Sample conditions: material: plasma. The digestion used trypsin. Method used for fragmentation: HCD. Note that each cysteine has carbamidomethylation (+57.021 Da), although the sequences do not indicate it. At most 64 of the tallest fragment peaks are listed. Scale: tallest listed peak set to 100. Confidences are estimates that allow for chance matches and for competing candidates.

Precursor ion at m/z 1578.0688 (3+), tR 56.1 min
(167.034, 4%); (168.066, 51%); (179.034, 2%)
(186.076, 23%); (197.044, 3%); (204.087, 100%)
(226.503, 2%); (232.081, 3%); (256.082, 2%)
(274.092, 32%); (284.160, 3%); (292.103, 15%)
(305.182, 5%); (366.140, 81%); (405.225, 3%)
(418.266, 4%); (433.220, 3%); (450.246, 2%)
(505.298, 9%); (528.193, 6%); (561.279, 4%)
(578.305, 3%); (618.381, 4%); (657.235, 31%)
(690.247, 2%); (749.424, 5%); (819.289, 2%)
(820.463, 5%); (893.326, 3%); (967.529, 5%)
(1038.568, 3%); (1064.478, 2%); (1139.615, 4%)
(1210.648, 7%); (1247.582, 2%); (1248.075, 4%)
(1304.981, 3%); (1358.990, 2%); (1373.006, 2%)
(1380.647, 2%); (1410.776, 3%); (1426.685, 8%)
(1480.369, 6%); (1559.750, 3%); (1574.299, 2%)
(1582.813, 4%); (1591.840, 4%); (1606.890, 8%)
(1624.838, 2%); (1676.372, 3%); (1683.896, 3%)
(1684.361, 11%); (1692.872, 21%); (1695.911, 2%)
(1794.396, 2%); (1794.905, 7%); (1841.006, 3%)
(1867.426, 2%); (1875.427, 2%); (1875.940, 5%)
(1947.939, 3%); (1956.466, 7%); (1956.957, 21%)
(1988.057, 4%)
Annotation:
mz,ion
305.182,y3 +GTK
418.266,y4 +L
505.298,y5 +S
618.381,y6 +L
749.424,y7 +M
820.463,y8 +A
967.529,y9 +F
1038.568,y10 +A
1139.615,y11 +T
1210.648,y12 +A
1410.776,y14 +SI
1606.890,y16 +PV
1841.006,y18 +FS
1988.057,y19 +F
450.246,b4
578.305,b5 +Q
433.220,b4-17
561.279,b5-17
1064.478,b10-17
168.066,oxonium HexNAc-2H2O
186.076,oxonium HexNAc-H2O
204.087,oxonium HexNAc
274.092,oxonium NeuAc-H2O
292.103,oxonium NeuAc
366.140,oxonium HexHexNAc
528.193,oxonium Hex2HexNAc
657.235,oxonium HexHexNAcNeuAc
1692.872,Y1^2
1794.396,Y2^2
1875.427,Y3^2
1956.466,Y4^2
284.160,int. SPV
1794.905,Y2^2 iso1
1875.940,Y3^2 iso1
1956.957,Y4^2 iso1
Sequence: QLAHQSN[Glycan:HexNAc3Hex4NeuAc1]STNIFFSPVSIATAFAMLSLGTK selected as M+2 (prob. 0.90)
PTMs: an N-glycan of composition HexNAc3Hex4NeuAc1 on N7
Calculated monoisotopic mass: 4729.1726 Da
Bonds covered: 16 of 29
Neutral mass: 4731.185 Da (M+2 peak)
Order not fixed by the main ion series: Q1-H4, S6-I11, F13-S14, P15-V16, S17-I18, G28-K30